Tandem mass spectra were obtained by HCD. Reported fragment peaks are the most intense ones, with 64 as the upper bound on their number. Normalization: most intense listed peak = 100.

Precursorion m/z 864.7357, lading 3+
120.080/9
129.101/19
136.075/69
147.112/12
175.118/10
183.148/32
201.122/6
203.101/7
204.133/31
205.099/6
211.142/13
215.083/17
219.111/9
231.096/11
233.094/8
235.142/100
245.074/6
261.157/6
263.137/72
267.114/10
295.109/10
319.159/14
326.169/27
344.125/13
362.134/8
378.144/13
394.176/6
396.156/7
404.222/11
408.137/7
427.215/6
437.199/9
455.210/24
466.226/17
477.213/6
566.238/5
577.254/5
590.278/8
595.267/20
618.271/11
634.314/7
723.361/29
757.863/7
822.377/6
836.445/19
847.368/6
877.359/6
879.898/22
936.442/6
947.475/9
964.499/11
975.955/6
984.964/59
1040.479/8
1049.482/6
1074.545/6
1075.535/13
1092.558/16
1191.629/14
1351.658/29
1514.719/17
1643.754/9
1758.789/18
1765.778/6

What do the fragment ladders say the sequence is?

With a charge of 3+, the precursor at m/z 864.7357 amounts to 2591.185 Da as a neutral molecule.

y series, reading in from the C-terminus, initial value water plus a proton (19.018):
y1 147.112: +128.094 = K
y2 204.133: +57.021 = G
y3 319.159: +115.026 = D
y4 466.226: +147.067 = F
y5 595.267: +129.041 = E
y6 723.361: +128.094 = K
y7 836.445: +113.084 = L/I
y8 964.499: +128.054 = Q
y9 1092.558: +128.059 = Q
y10 1191.629: +99.071 = V
y11 1351.658: +160.029 = C(+57.02)
y12 1514.719: +163.061 = Y
y13 1643.754: +129.035 = E
y14 1758.789: +115.035 = D
Step from the final y ion to the whole peptide (MH+): 833.40 = a gap, left open

b fragments, read from the N-terminus, starting with one proton (1.007):
b2 263.137: +262.130 = a gap, perhaps V + Y
b3 394.176: +131.039 = M

Joining the ladders at b 394.176 and y 1758.789: 440.23 = a gap, left open

These singly charged ions give only part of the sequence: {262.130}M{440.23}DEYC(cam)VQQLKEFDGK. L is written for L/I.

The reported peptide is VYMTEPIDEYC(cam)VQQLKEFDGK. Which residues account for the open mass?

262.130 Da is VY, whose residues add up to 262.132.
440.23 Da is TEPI, whose residues add up to 440.227.
The peptide's calculated mass is 2591.192 Da.

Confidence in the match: 99%
Fragment ions: 120.080 is immonium F, 129.101 is y1-H2O, 136.075 is immonium Y, 147.112 is y1, 183.148 is int. PI-CO, 203.101 is int. TE-CO, 204.133 is y2, 205.099 is int. MT-CO, 211.142 is int. PI, 215.083 is int. MT-H2O, 231.096 is int. TE, 233.094 is int. MT, 235.142 is a2, 245.074 is int. DE, 263.137 is b2, 267.114 is int. YM-CO, 295.109 is int. YM, 319.159 is y3, 326.169 is int. PID, 344.125 is int. MTE-H2O, 362.134 is int. MTE, 378.144 is int. YMT-H2O, 394.176 is b3, 396.156 is int. YMT, 408.137 is int. DEY, 455.210 is int. EPID, 466.226 is y4, 477.213 is b4-H2O, 577.254 is y5-H2O, 595.267 is y5, 618.271 is int. PIDEY, 723.361 is y6, 757.863 is y12++, 822.377 is y13++, 836.445 is y7, 879.898 is y14++, 936.442 is y15++, 947.475 is y8-NH3, 964.499 is y8, 975.955 is y16-H2O++, 984.964 is y16++, 1040.479 is y17-H2O++, 1049.482 is y17++, 1074.545 is y9-H2O, 1075.535 is y9-NH3, 1092.558 is y9, 1191.629 is y10, 1351.658 is y11, 1514.719 is y12, 1643.754 is y13, 1758.789 is y14